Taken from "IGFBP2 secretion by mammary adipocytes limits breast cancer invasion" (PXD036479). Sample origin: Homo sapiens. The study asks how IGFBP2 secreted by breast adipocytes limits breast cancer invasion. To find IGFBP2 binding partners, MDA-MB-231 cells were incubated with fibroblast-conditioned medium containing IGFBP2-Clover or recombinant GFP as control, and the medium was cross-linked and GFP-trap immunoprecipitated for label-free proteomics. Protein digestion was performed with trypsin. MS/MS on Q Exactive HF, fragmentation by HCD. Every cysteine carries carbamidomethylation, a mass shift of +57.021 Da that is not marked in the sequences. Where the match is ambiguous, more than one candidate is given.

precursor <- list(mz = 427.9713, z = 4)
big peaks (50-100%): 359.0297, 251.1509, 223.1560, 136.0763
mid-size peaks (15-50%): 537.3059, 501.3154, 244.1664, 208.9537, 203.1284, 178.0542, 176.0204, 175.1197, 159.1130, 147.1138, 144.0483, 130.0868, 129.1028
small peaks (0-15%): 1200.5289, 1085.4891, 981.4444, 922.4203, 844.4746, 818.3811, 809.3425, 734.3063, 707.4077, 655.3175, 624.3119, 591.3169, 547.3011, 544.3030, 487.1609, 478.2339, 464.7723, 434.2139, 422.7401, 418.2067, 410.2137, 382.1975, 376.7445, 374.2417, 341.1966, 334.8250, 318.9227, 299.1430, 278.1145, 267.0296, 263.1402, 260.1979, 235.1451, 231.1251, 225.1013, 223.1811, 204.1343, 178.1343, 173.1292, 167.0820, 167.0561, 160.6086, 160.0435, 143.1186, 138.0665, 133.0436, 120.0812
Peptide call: HIPNCDKHGLYNLK
Certainty: 99%
Other possibilities: n/a
Molecular formula: C75H117N23O21S
Calculated mass: 1707.8515 Da
Mass error: +2.7 ppm
Intensity explained: 42%
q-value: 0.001
Source protein: Insulin-like growth factor-binding protein 2 (IGFBP2, P18065)
Location: 257-270
Organism: Homo sapiens
Observed mass: 1707.856 Da
Stretches of unproven order: H1-I2, P3-N4, D6-K7, G9-L10
Marked peaks: 223.16: a(2) | 251.15: b(2) | 136.08: imm(Y) | 129.10: y(1)-H2O | 130.09: y(1)-NH3 | 537.31: y(4) | 147.11: y(1) | 707.41: y(6) | 374.24: y(3) | 260.20: y(2) | 422.74: y(7)²⁺ | 133.04: imm(C(cam)) | 334.83: b(8)³⁺ | 544.30: y(9)²⁺ | 624.31: y(10)²⁺ | 844.47: y(7) | 487.16: int PNCD